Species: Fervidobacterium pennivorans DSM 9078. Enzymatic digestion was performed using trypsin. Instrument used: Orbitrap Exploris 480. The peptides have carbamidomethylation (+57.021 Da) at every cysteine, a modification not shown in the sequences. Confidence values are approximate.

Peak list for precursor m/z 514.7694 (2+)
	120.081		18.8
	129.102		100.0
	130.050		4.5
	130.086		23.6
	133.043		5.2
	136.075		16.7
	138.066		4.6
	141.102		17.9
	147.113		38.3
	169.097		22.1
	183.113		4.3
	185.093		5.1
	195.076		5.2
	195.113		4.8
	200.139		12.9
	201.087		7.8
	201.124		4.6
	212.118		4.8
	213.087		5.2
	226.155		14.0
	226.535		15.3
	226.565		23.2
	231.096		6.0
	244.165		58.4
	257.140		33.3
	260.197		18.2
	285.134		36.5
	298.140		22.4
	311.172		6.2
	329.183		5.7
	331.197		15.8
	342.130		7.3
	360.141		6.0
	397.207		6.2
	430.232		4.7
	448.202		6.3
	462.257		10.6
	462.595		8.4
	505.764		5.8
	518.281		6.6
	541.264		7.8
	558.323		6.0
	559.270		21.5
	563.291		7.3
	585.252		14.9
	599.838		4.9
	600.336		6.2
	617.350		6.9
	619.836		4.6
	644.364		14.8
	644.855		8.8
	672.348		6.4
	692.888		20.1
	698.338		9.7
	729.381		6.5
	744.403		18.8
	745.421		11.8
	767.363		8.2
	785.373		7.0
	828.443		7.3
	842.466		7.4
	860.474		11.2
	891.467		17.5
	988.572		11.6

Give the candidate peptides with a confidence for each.
1) HFWNLSPK	firm

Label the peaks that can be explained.
147.113 (y(1)), 244.165 (y(2)), 331.197 (y(3)), 558.323 (y(5)), 744.403 (y(6)), 891.467 (y(7)), 285.134 (b(2)), 585.252 (b(4)), 698.338 (b(5)), 785.373 (b(6)), 129.102 (y(1)-H2O), 130.086 (y(1)-NH3), 226.155 (y(2)-H2O), 767.363 (b(6)-H2O), 257.140 (a(2)), 505.764 (prec-H2O++), 120.081 (Imm-F)

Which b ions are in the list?
b2, b4, b5 and b6.

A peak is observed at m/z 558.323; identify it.
That peak, m/z 558.323, is y(5): the last 5 residues (NLSPK), charge 1+.

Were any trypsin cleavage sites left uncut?
Zero missed sites.

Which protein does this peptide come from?
ABC-type dipeptide transport system, periplasmic component (Ferpe_1837, H9UEE5), residues 480 to 487.